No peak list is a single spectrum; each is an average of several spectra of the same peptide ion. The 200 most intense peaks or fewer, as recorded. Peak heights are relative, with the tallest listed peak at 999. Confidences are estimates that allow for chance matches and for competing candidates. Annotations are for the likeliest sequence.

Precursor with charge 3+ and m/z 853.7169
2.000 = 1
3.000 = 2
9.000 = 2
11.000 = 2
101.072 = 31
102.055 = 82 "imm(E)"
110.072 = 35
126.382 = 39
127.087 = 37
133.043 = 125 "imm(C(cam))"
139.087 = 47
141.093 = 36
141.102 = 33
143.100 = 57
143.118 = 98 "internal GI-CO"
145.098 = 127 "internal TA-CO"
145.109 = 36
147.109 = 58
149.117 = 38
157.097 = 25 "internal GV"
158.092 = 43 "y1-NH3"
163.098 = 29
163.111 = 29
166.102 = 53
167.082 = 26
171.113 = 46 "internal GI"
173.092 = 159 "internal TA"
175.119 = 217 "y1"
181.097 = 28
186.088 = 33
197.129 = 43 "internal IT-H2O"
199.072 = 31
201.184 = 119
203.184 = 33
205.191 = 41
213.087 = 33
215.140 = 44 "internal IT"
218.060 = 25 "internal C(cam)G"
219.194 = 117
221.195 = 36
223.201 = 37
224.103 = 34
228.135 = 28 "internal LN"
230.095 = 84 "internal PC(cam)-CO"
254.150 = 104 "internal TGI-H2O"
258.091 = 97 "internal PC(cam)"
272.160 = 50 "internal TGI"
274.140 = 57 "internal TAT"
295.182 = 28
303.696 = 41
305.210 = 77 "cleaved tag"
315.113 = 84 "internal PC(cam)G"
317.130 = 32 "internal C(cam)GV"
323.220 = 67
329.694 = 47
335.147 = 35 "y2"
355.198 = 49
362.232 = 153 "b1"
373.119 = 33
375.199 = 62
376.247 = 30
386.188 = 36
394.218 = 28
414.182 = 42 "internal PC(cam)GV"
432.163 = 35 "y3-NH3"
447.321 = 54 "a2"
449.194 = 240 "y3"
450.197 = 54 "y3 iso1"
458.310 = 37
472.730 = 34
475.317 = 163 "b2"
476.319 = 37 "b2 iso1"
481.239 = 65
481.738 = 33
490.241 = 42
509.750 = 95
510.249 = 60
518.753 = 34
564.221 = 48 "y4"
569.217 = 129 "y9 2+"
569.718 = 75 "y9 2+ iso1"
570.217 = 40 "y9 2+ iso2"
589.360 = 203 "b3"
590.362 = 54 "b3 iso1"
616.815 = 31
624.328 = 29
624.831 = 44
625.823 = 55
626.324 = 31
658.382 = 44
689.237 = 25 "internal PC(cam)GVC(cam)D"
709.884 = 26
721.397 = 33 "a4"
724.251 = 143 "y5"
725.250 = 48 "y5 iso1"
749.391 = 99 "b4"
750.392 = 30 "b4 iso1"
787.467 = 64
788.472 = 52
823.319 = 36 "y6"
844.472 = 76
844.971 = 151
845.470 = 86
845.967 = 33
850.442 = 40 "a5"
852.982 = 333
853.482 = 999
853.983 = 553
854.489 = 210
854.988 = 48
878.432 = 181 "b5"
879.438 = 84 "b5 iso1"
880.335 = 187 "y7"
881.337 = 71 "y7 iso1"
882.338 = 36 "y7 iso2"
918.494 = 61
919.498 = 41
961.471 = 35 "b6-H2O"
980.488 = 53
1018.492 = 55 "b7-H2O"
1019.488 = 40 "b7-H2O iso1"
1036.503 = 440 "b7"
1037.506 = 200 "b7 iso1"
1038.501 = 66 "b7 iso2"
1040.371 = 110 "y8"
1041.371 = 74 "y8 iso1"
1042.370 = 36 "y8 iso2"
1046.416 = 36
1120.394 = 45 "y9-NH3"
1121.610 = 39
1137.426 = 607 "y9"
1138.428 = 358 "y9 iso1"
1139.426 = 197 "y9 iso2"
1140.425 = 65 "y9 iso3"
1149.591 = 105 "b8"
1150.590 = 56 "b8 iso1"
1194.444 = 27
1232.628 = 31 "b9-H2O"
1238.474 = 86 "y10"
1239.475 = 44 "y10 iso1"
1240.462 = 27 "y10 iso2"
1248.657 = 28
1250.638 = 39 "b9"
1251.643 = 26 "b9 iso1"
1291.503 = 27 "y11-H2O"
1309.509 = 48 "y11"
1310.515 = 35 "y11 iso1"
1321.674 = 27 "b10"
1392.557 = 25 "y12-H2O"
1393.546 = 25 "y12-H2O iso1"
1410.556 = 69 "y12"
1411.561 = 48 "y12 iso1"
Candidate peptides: {"(itraq8)-GLNC(cam)ETGITATPC(cam)GVC(cam)DNC(cam)R": "high, 99%"}
Formula: C93[13C]7H167N32[15N]O37S4; Explained intensity: 58%; Bonds covered: 18 of 19; Order not fixed by the main ion series: T6-G7

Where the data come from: Organism(s): Escherichia coli. Fragmentation mode: HCD.